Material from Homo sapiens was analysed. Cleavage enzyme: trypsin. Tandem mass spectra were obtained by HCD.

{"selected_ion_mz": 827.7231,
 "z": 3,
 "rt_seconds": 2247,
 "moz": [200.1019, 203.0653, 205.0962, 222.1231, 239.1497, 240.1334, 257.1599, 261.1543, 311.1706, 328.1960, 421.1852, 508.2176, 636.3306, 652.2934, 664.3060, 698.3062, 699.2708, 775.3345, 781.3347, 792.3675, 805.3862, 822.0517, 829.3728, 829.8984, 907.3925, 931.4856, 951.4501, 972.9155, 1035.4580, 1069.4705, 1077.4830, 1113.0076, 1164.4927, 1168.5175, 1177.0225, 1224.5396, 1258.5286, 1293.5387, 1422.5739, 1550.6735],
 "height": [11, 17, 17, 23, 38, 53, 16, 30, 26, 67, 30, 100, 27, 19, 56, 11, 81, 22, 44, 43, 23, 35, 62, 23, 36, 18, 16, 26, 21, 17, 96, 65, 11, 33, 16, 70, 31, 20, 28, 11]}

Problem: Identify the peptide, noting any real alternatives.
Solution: KQAPLTYEKEEEQDQGVSC[+57.0215]NK
Probability correct: 99%

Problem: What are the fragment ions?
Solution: y2 +NK = 261.1543, y3 +C[+57.0215] = 421.1852, y4 +S = 508.2176, y6 +GV = 664.3060, y7 +Q = 792.3675, y8 +D = 907.3925, y9 +Q = 1035.4580, y10 +E = 1164.4927, y11 +E = 1293.5387, y12 +E = 1422.5739, y13 +K = 1550.6735, y18(2+) = 1077.4830, y19(2+) +A = 1113.0076, y20(2+) +Q = 1177.0225, b2 +KQ = 257.1599, b3 +A = 328.1960, b8 = 931.4856, y7-17 = 775.3345, y20-17(2+) = 1168.5175, b2-18 = 239.1497, b2-17 = 240.1334, b3-17 = 311.1706, prec-17(3+) = 822.0517, int QA = 200.1019